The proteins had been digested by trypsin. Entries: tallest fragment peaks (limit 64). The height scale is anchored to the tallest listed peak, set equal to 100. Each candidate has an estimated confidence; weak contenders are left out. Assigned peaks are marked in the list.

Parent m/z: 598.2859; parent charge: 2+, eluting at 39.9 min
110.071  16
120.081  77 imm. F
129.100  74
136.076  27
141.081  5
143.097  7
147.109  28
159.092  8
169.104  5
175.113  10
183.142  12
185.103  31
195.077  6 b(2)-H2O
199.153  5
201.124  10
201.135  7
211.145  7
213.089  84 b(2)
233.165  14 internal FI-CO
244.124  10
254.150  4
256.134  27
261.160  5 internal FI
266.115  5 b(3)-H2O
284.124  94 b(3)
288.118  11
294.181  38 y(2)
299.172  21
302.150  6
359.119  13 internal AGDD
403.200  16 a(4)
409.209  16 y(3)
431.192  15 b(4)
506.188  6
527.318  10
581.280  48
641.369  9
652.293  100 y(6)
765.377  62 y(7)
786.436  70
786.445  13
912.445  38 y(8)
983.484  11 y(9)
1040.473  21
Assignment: (+26.02)-EGAFIAGDDFK
Reliability: 0.90
Mods: an acetaldehyde adduct on the N-terminus; Theoretical neutral mass: 1194.5557 Da; Mass error: +1.3 ppm; Share of listed intensity explained: 54%; Backbone bonds with an ion: 6 of 10; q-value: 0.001; Residues whose order the peaks leave open: E1-G2, A6-D8, F10-K11